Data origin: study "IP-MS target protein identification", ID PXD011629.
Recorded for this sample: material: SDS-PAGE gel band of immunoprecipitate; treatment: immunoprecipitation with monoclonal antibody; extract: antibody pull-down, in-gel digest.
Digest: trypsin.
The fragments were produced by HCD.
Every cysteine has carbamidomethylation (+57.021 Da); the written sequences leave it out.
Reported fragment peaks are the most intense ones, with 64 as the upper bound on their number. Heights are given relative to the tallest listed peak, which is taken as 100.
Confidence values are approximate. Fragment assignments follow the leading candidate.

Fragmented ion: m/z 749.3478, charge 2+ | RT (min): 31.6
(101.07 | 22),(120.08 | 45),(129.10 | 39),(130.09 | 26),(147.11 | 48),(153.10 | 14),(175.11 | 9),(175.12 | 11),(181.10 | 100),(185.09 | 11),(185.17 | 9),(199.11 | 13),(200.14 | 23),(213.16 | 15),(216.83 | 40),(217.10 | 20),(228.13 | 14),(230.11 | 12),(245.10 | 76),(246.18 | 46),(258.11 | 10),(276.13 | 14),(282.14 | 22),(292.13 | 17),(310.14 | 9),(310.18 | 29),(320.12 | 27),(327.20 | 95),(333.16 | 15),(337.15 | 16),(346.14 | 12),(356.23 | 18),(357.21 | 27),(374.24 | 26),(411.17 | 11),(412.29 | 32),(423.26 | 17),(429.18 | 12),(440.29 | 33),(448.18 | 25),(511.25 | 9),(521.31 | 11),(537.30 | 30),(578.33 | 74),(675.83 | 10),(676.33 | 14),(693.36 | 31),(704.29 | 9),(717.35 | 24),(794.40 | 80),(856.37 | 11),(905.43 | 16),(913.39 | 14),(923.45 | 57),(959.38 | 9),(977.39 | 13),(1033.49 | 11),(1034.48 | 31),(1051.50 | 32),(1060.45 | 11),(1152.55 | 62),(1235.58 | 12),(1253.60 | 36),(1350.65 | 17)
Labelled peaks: 147.11 y1 +K, 246.18 y2 +V, 374.24 y3 +Q, 521.31 y4 +F, 578.33 y5 +G, 693.36 y6 +D, 794.40 y7 +T, 923.45 y8 +E, 1051.50 y9 +Q, 1152.55 y10 +T, 1253.60 y11 +T, 1350.65 y12 +P, 675.83 y12 2+, 245.10 b2 +M(ox)P, 346.14 b3 +T, 704.29 b6 +TQE, 977.39 b9 +TDG, 129.10 y1-H2O, 130.09 y1-NH3, 356.23 y3-H2O, 357.21 y3-NH3, 676.33 y6-NH3, 905.43 y8-H2O, 1033.49 y9-H2O, 1034.48 y9-NH3, 1235.58 y11-H2O, 181.10 b2-CH4SO, 282.14 b3-CH4SO, 429.18 b4-H2O, 511.25 b5-CH4SO, 856.37 b8-CH4SO, 913.39 b9-CH4SO, 959.38 b9-H2O, 1060.45 b10-CH4SO, 217.10 a2, 717.35 precursor-CH4SO 2+, 199.11 int. PT, 200.14 int. QV-CO, 228.13 int. QV, 230.11 int. TQ, 258.11 int. QE, 276.13 int. FQ, 320.12 int. DGF, 333.16 int. GFQ, 448.18 int. DGFQ, 101.07 imm. Q, 120.08 imm. F
Possible sequences:
- M(ox)PTTQETDGFQVK 99%
Chemical formula: C63H100N16O24S; Monoisotopic mass: 1496.6817 Da; Matched intensity: 76%; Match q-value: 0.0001; Observed mass: 1496.681 Da